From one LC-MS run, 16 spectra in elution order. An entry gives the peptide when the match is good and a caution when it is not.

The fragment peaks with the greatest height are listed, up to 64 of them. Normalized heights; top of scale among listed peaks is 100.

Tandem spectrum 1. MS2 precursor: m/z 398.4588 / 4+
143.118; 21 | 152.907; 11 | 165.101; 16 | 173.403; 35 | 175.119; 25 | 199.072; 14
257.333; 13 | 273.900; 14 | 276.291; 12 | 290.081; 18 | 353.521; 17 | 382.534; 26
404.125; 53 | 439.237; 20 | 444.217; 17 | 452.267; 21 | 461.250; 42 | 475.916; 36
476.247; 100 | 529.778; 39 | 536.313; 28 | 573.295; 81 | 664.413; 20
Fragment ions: y1 +R 175.119, y7(2+) 461.250, y8(2+) +H 529.778, y8(3+) 353.521, y9(2+) +S 573.295, y9(3+) 382.534, y11(3+) +GI 439.237
Likeliest peptide: FQGISHNYQ[Deamidated]ALRR
Match probability: 45%
Runners-up: FQGISHN[Deamidated]YQALRR [35%]

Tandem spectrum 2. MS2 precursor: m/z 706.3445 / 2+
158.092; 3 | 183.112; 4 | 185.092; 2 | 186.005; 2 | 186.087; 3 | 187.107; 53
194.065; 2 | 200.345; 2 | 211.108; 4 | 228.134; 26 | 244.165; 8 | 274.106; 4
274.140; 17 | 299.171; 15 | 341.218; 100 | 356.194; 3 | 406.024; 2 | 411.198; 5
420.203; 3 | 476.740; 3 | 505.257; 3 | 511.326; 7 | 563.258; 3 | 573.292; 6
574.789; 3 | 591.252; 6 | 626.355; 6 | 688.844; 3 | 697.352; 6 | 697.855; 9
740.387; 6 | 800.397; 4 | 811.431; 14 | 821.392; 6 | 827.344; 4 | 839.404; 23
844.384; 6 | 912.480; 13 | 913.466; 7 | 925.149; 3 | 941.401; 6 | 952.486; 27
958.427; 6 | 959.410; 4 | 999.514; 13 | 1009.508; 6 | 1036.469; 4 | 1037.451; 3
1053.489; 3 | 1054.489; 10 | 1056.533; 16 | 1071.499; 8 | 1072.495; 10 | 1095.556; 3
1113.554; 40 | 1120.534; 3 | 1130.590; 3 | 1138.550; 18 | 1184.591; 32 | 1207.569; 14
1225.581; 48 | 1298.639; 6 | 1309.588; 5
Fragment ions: y2 +PA 187.107, y3 +S 274.140, y6 +IGE 573.292, b9 839.404, b9(2+) 420.203, b10 +I 952.486, b11 +G 1009.508, b11(2+) 505.257, b12 +E 1138.550, b13 +S 1225.581, b9-18 821.392, b9-18(2+) 411.198, b12-18 1120.534, b13-18 1207.569, internal-GES 274.106
Likeliest peptide: HASASQGTVIGESPA
Match probability: 85%
Runners-up: n/a
Chemical formula: C58H94N18O23
Theoretical neutral mass: 1410.6739 Da
Explained intensity: 34%
From protein: non-specific serine/threonine protein kinase (pknB1, A0A0D8FTE6)

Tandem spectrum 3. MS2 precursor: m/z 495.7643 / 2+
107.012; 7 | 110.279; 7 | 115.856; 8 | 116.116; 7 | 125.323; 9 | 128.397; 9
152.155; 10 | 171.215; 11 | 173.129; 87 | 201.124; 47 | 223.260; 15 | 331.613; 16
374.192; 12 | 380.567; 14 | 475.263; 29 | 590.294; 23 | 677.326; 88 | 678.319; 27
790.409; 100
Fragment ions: y4 475.263, y5 +N[Deamidated] 590.294, y6 +S 677.326, y7 +L 790.409, b2 +SL 201.124, a2 173.129
Likeliest peptide: SLLSN[Deamidated]SVNR
Match probability: 98%
Runners-up: n/a
Chemical formula: C40H71N13O16
Theoretical neutral mass: 989.5142 Da
Explained intensity: 71%
From protein: Uncharacterized protein (FEAC_29900, A0A0D8FPV0)

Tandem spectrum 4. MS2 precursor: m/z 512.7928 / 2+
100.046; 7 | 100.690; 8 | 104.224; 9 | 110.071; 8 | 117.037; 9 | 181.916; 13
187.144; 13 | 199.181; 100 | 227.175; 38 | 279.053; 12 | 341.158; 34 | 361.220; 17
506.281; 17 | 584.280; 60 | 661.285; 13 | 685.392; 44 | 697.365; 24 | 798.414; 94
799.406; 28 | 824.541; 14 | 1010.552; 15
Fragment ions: y3 +HAN 341.158, y6 +SGV 584.280, y7 +L 697.365, y8 +T 798.414, b2 +LL 227.175, a2 199.181, immonium H 110.071
Likeliest peptide: LLTLSGVHAN
Match probability: 90%
Runners-up: n/a
Chemical formula: C45H77N13O14
Theoretical neutral mass: 1023.5713 Da
Explained intensity: 62%
From protein: Hydroxyacylglutathione hydrolase (gloB1, A0A0D8FVL8)

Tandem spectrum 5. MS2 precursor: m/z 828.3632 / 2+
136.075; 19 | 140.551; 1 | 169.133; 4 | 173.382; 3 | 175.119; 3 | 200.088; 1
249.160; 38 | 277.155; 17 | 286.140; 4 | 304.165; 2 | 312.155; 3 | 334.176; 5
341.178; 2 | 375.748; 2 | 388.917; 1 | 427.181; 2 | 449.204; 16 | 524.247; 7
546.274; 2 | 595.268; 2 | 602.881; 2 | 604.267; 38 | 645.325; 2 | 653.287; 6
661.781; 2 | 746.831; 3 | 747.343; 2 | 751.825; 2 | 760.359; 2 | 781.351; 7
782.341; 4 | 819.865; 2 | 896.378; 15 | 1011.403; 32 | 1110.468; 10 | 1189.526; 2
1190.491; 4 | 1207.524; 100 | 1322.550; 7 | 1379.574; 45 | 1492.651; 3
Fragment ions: y1 +R 175.119, y2 +E 304.165, y4 +GY 524.247, y5 +E 653.287, y6 +Q 781.351, y7 +N[Deamidated] 896.378, y8 +D 1011.403, y9 +V 1110.468, y10 +P 1207.524, y10(2+) 604.267, y11 +D 1322.550, y11(2+) 661.781, y12 +G 1379.574, y13 +L 1492.651, y13(2+) 746.831, b2 +YL 277.155, b3 +G 334.176, b4 +D 449.204, b6 +PV 645.325, b7 +D 760.359, y10-17 1190.491, a2 249.160, internal-LGD 286.140, internal-DPV 312.155, internal-DPVD 427.181, immonium Y 136.075
Likeliest peptide: YLGDPVDN[Deamidated]QEGYER
Match probability: 70%
Runners-up: YLGDPVDNQ[Deamidated]EGYER [25%]
From protein: Prolyl tripeptidyl peptidase (ptpA2, A0A0D8FVB9)

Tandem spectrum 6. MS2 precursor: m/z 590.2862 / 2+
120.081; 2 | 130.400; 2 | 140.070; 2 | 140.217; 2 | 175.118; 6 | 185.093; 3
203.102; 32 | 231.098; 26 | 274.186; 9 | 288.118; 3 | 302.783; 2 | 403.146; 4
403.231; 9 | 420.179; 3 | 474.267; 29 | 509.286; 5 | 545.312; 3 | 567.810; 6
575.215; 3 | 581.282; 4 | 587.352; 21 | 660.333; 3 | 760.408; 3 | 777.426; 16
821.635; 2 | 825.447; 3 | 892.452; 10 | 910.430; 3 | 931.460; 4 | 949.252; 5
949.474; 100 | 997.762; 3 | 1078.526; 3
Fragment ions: y1 +R 175.118, y2 +V 274.186, y3 +E 403.231, y4 +A 474.267, y5 +L 587.352, y6 +W[Trp->Kynurenin] 777.426, y7 +D 892.452, y8 +G 949.474, y9 +E 1078.526, b2 +TE 231.098, b3 +G 288.118, b4 +D 403.146, y8-18 931.460, b5-18 575.215, a2 203.102, p-18(2+) 581.282
Likeliest peptide: TEGDW[Trp->Kynurenin]LAEVR
Match probability: 90%
Runners-up: n/a
Chemical formula: C50H78N14O19
Theoretical neutral mass: 1178.5568 Da
Explained intensity: 84%
From protein: cysteine-S-conjugate beta-lyase (patB, A0A0D8FX10)

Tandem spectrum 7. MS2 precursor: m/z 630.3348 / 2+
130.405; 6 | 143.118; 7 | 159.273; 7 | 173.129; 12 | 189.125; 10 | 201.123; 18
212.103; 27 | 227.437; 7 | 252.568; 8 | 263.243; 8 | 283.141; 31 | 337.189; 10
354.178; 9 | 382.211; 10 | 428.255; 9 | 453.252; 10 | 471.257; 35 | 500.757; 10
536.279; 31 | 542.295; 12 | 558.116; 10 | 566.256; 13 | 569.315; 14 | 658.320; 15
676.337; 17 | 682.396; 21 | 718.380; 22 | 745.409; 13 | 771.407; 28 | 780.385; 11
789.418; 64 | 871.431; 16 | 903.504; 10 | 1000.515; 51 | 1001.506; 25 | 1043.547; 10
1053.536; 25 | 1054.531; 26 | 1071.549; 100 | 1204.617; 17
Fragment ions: y2 +VA 189.125, y5 +PNA 471.257, y6 +A 542.295, b2 +LS 201.123, b7 718.380, b8 +A 789.418, b10 +PN 1000.515, b11 +A 1071.549, b4-18 337.189, b8-18 771.407, b11-18 1053.536, b11-17 1054.531, a2 173.129, internal-PN 212.103, internal-APN 283.141, internal-APNA 354.178, internal-PNAV 382.211
Likeliest peptide: LSGPYSLAPNAVA
Match probability: 90%
Runners-up: n/a
Chemical formula: C57H90N14O18
Theoretical neutral mass: 1258.6558 Da
Explained intensity: 63%
From protein: Uncharacterized protein (FEAC_09450, A0A0D8FVC6)

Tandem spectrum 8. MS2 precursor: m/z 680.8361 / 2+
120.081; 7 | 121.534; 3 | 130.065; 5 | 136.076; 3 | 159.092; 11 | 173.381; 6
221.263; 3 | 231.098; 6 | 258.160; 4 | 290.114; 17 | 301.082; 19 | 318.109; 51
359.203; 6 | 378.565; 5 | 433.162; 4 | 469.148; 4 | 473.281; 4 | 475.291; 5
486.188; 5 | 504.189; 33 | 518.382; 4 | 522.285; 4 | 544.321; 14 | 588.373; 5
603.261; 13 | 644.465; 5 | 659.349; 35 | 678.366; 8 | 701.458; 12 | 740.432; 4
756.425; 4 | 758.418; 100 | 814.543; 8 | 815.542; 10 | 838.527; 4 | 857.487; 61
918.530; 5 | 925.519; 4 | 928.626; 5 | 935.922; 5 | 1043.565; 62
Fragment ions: y4 473.281, y5 +A 544.321, y6 +D 659.349, y7 +V 758.418, y8 +V 857.487, y9 +W 1043.565, y9(2+) 522.285, b2 +DW[Oxidation] 318.109, b3 +W 504.189, b4 +V 603.261, a2 290.114, immonium W 159.092
Likeliest peptide: DW[Oxidation]WVVDAQGLR
Match probability: 75%
Runners-up: n/a

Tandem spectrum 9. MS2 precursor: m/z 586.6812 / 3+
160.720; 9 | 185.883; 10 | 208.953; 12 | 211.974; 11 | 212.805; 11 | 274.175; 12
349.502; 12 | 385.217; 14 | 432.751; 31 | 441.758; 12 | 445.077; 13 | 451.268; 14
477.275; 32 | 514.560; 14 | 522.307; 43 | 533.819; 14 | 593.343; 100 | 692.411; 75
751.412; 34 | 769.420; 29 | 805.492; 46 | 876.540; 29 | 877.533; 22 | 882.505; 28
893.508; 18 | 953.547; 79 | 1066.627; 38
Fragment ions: y3 +YLR 451.268, y4 +A 522.307, y5 +A 593.343, y6 +V 692.411, y7 +L 805.492, y8 +A 876.540, b7 769.420, b7(2+) 385.217, b8 +I 882.505, b8(2+) 441.758, b9 +A 953.547, b9(2+) 477.275, b10 +L 1066.627, b10(2+) 533.819, b7-18 751.412, b8-18(2+) 432.751
Likeliest peptide: RTVEVPSIALVAAYLR
Match probability: 90%
Runners-up: n/a
Chemical formula: C80H136N22O22
Theoretical neutral mass: 1757.0200 Da
Explained intensity: 81%
From protein: Inner membrane protein YhaI (yhaI, A0A0D8FU62)

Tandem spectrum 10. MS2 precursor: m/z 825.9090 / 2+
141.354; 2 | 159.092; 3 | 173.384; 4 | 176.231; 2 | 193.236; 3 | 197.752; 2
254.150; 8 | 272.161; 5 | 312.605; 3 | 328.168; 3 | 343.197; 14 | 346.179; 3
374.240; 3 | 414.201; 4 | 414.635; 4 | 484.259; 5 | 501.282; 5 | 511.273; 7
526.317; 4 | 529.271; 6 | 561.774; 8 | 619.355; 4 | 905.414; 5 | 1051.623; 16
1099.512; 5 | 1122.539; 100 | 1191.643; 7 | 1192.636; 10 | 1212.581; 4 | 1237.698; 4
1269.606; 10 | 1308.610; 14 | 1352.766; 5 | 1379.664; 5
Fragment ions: y4 374.240, y10 1122.539, y10(2+) 561.774, y11 +W 1308.610, y12 +A 1379.664, b3 +ATV 272.161, b4 +A 343.197, b5 +W 529.271, b3-18 254.150, b5-18 511.273, a5 501.282, immonium W 159.092
Likeliest peptide: ATVAWPGYNWMGVAK
Match probability: 90%
Runners-up: n/a
Chemical formula: C78H111N19O19S
Theoretical neutral mass: 1649.8024 Da
Explained intensity: 62%
From protein: Enoyl-[acyl-carrier-protein] reductase [NADH] (inhA, A0A0D8FYU6)

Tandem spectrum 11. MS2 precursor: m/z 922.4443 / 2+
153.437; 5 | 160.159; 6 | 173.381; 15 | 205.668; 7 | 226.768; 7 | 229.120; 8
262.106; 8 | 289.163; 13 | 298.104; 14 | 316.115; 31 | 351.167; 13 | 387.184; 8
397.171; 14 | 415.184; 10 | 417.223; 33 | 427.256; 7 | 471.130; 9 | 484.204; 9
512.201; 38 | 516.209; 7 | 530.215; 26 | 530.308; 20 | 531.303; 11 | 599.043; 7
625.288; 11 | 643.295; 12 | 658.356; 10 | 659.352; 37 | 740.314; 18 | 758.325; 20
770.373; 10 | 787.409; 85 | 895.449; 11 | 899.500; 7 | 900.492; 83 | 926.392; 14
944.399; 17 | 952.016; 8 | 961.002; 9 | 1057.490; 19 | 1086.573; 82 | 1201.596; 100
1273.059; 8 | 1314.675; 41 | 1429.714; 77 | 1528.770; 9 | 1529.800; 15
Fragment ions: y2 +NR 289.163, y3 +Q 417.223, y4 +L 530.308, y5 +Q[Deamidated] 659.352, y6 +Q 787.409, y7 +L 900.492, y8 +W 1086.573, y9 +D 1201.596, y10 +L 1314.675, y11 +D 1429.714, y12 +V 1528.770, b3 +EGE 316.115, b4 +V 415.184, b5 +D 530.215, b6 +L 643.295, b7 +D 758.325, b8 +W 944.399, b9 +L 1057.490, y6-17 770.373, b3-18 298.104, b4-18 397.171, b5-18 512.201, b6-18 625.288, b7-18 740.314, b8-18 926.392, internal-EV 229.120
Likeliest peptide: EGEVDLDWLQQ[Deamidated]LQNR
Match probability: 95%
Runners-up: n/a
Chemical formula: C79H122N22O29
Theoretical neutral mass: 1842.8748 Da
Explained intensity: 82%
From protein: Uncharacterized protein (FEAC_07270, A0A0D8FYP2)

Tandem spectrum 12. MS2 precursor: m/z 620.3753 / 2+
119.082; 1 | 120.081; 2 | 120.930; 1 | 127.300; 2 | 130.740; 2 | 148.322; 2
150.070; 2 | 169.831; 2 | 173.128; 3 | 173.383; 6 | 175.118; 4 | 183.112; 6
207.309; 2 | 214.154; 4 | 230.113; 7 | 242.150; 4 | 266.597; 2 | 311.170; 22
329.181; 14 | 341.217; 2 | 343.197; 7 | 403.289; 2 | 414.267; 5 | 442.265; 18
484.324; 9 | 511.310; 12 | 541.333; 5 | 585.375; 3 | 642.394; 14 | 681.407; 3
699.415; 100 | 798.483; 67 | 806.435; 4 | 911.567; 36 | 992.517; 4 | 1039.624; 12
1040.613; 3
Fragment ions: y1 +R 175.118, y4 +PLV 484.324, y5 +T 585.375, y6 +G 642.394, y7 +G 699.415, y8 +V 798.483, y9 +L 911.567, y10 +Q 1039.624, b3 +VTQ 329.181, b4 +L 442.265, b5 +V 541.333, y7-18 681.407, y10-18(2+) 511.310, b2-18 183.112, b3-18 311.170, a2 173.128, internal-QL-28 214.154, internal-TQ 230.113, internal-QL 242.150, internal-QLV 341.217, internal-TQL 343.197
Likeliest peptide: VTQLVGGTPLVR
Match probability: 99%
Runners-up: n/a
Chemical formula: C55H98N16O16
Theoretical neutral mass: 1238.7347 Da
Explained intensity: 89%
From protein: Cysteine synthase (cysK1, A0A0D8FRU4)

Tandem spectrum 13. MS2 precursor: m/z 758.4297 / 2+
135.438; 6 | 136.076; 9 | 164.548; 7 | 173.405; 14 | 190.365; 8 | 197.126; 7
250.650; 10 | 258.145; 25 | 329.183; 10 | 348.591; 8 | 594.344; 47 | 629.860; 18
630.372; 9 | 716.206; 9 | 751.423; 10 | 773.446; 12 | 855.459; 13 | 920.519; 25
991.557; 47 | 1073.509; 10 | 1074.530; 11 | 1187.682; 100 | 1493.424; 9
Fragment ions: y7 773.446, y8 +F 920.519, y9 +A 991.557, y11 +PV 1187.682, y11(2+) 594.344, y12(2+) +A 629.860, b3 +SGI 258.145, b4 +A 329.183
Likeliest peptide: SGIAPVAFELATLAR
Match probability: 90%
Runners-up: n/a
Chemical formula: C69H114N18O20
Theoretical neutral mass: 1514.8457 Da
Explained intensity: 67%
From protein: Electron transfer flavoprotein subunit alpha (etfA, A0A0D8FSW0)

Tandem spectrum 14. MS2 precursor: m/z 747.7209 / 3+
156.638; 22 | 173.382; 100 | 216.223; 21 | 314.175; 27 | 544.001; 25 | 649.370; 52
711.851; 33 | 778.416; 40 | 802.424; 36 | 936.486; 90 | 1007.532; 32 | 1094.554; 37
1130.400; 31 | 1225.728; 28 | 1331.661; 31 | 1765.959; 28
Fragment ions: y5 649.370, y6 +E 778.416, y8 +SA 936.486, y9 +A 1007.532, y10 +S 1094.554, b3 +LAQ[Deamidated] 314.175, y13-17(2+) 711.851
Likeliest peptide: LAQ[Deamidated]FVELPFTSASAEFN[Deamidated]VLR
Match probability: 85%
Runners-up: n/a
Chemical formula: C104H157N23O32
Theoretical neutral mass: 2240.1365 Da
Explained intensity: 49%
From protein: Bacterial extracellular solute-binding protein (FEAC_09250, A0A0D8FVB3)

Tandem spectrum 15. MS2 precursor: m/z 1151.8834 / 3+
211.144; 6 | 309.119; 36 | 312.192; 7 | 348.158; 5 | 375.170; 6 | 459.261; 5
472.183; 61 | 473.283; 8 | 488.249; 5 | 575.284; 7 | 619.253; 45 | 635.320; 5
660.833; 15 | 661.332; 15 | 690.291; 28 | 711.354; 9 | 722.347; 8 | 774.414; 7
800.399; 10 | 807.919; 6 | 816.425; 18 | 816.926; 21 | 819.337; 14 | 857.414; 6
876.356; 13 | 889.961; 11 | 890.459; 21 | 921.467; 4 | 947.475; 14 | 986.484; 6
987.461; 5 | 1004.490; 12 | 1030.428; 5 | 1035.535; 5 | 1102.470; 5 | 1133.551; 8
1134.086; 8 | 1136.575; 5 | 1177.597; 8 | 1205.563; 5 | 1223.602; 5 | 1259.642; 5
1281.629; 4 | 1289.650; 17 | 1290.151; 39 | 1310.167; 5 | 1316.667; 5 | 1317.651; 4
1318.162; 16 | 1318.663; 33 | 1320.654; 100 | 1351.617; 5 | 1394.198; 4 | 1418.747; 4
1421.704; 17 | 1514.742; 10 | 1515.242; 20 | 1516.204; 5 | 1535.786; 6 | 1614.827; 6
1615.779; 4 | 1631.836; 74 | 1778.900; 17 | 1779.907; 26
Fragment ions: none
Likeliest peptide: no confident match

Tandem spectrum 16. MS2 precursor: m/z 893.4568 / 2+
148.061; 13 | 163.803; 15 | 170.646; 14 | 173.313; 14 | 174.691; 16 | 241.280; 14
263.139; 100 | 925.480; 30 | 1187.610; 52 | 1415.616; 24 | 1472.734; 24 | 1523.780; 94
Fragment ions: y2 +PF 263.139, y10 1187.610, y13 +DAV 1472.734, b14 1523.780
Likeliest peptide: EAIDAVIDLEHFGLPF
Match probability: 60%
Runners-up: n/a

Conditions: Biological source: Ferrimicrobium acidiphilum DSM 19497. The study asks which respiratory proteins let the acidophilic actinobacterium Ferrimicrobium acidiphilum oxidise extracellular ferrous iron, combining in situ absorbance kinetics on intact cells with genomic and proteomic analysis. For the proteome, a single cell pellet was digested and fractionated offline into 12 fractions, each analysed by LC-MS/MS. Conditions of this sample: strain: DSM 19497; material: cells. Cleavage enzyme: trypsin. How were the spectra acquired? On Orbitrap Fusion, using HCD.